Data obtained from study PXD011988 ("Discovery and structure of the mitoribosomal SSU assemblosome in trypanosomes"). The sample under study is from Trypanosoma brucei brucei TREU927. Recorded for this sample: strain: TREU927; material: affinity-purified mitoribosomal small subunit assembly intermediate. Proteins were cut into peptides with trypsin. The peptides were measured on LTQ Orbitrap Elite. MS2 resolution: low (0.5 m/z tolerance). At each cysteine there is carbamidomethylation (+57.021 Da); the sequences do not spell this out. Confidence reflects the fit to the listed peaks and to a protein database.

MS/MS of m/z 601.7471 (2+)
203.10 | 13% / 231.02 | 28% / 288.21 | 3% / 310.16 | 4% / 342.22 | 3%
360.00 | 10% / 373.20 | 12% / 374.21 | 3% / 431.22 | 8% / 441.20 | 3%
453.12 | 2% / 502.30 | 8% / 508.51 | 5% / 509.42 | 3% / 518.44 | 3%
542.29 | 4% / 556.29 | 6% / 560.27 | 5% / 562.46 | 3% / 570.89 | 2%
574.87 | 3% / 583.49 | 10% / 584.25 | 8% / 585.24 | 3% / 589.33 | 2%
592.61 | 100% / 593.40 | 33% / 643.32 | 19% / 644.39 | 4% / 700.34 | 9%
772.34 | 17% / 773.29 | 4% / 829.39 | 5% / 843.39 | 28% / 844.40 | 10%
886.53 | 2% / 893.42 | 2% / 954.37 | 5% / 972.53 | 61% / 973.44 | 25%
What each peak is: 310.16 y(2), 441.20 y(3), 556.29 y(4), 643.32 y(5), 772.34 y(6), 843.39 y(7), 972.53 y(8), 231.02 b(2), 360.00 b(3), 431.22 b(4), 560.27 b(5), 893.42 b(8), 954.37 y(8)-H2O, 342.22 b(3)-H2O, 542.29 b(5)-H2O, 203.10 a(2), 592.61 precursor-H2O++, 644.39 y(5) isotope, 773.29 y(6) isotope, 844.40 y(7) isotope, 973.44 y(8) isotope
Ranked matches:
1. TEEAESDMYK, probability 0.99
Mass error: -1.0 ppm | Bond coverage: 7 of 9 | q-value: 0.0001 | Organism: Trypanosoma brucei